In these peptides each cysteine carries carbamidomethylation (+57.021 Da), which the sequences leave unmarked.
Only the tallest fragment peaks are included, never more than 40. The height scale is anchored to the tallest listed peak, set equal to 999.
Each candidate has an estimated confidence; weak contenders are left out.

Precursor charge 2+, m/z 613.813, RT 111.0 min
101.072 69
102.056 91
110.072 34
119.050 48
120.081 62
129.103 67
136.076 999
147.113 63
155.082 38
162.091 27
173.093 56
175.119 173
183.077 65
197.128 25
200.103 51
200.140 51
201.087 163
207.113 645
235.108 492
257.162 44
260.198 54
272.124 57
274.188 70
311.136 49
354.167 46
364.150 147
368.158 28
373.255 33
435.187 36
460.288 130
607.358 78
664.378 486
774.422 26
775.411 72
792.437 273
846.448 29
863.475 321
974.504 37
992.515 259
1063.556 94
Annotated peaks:
y1: 175.119
y2: 274.188
y3: 373.255
y4: 460.288
y5: 607.358
y6: 664.378
y7: 792.437
y8: 863.475
y9: 992.515
y10: 1063.556
b2: 235.108
b3: 364.150
b4: 435.187
y2-NH3: 257.162
y7-H2O: 774.422
y7-NH3: 775.411
y8-NH3: 846.448
y9-H2O: 974.504
a2: 207.113
int AE-CO: 173.093
int AE-H2O: 183.077
int AQ: 200.103
int AE: 201.087
int AEA: 272.124
Q immonium: 101.072
E immonium: 102.056
F immonium: 120.081
Y immonium: 136.076
Candidate peptides:
1. YAEAQGFSVVR (confident, 99%)
Modifications: none
Chemical formula: C55H83N15O17
Calculated mass: 1225.6091 Da
Bond coverage: 10 of 10
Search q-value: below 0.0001
Species: Bordetella bronchiseptica
Order not fixed by the main ion series: none

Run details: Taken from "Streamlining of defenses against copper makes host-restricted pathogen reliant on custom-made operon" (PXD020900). The material is from Bordetella bronchiseptica. Experimental condition: material: cells; medium: Stainer-Scholte medium. Digestion: trypsin. The measurements were made on Q Exactive.